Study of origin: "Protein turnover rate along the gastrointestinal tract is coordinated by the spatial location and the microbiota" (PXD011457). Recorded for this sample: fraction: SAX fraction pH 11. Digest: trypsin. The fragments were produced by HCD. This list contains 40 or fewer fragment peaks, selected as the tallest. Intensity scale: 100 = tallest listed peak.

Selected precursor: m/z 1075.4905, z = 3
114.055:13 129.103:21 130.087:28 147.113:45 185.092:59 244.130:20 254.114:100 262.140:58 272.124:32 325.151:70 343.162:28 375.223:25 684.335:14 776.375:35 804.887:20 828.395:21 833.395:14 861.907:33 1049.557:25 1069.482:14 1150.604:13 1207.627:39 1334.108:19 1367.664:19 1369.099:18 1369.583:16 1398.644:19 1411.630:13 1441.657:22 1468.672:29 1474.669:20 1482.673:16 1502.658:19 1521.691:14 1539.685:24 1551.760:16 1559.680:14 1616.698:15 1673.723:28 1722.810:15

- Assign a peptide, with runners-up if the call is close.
  1. (ac)-AASASQGGRSGGGGGSSGAGGGPSC(cam)GTSSSRSGLLDK	near certain

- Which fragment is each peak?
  {"147.113": "y1", "262.140": "y2", "375.223": "y3", "1049.557": "y10", "1150.604": "y11", "1207.627": "y12", "1367.664": "y13", "684.335": "y13^2", "776.375": "y15^2", "804.887": "y16^2", "833.395": "y17^2", "1722.810": "y18", "861.907": "y18^2", "1334.108": "y31^2", "1441.657": "y33^2", "114.055": "b1", "185.092": "b2", "272.124": "b3", "343.162": "b4", "828.395": "b9", "1502.658": "b19", "1559.680": "b20", "1616.698": "b21", "1673.723": "b22", "1539.685": "b36^2", "129.103": "y1-18", "130.087": "y1-17", "1468.672": "y34-17^2", "254.114": "b3-18", "325.151": "b4-18", "244.130": "a3", "1474.669": "a19", "1069.482": "precursor-18^3"}

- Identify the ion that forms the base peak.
  m/z 254.114 is labelled b3-18, which refers to the first 3 residues (AAS), charge 1+ after loss of water.

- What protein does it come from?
  Signal peptidase complex subunit 2 (Spcs2, Q9CYN2), residues 2 to 38.

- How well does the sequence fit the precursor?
  Calculation gives m/z 1075.4909, hence an error of -0.4 ppm.